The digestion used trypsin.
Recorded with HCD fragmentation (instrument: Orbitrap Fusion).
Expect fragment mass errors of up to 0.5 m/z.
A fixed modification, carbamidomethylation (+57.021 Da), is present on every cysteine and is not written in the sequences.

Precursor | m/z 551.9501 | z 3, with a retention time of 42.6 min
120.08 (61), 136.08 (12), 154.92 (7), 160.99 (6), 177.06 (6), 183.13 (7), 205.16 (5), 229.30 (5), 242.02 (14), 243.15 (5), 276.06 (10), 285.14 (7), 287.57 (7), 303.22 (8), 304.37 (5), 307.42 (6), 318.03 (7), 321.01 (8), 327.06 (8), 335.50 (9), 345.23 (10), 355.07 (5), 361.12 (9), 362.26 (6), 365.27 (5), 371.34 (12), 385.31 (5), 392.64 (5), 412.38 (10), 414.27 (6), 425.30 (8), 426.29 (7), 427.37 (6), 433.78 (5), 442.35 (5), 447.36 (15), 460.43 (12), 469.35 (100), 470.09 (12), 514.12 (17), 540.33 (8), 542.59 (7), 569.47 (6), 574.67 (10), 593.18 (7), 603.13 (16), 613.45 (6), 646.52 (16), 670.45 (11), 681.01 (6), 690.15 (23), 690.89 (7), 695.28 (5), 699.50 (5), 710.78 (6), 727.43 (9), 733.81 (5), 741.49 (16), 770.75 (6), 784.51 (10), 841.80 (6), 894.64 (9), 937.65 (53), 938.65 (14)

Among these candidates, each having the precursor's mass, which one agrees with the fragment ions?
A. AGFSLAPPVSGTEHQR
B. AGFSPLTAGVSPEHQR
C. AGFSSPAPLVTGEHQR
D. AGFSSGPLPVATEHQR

(D)
Tally of matched b and y ions: 10 for A, 8 for B, 9 for C and 14 for D.

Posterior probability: 99%
Identified fragments: 303.22 -> y2 +QR, 569.47 -> y4 +EH, 670.45 -> y5 +T, 741.49 -> y6 +A, 371.34 -> y6^2+, 937.65 -> y8 +PV, 469.35 -> y8^2+, 574.67 -> y10^2+ +PL, 603.13 -> y11^2+ +G, 646.52 -> y12^2+ +S, 690.15 -> y13^2+ +S, 276.06 -> b3 +AGF, 345.23 -> b4-H2O or y9-H2O^3+, 460.43 -> y8-H2O^2+ or y13^3+, 120.08 -> imm. F, 938.65 -> y8 M+1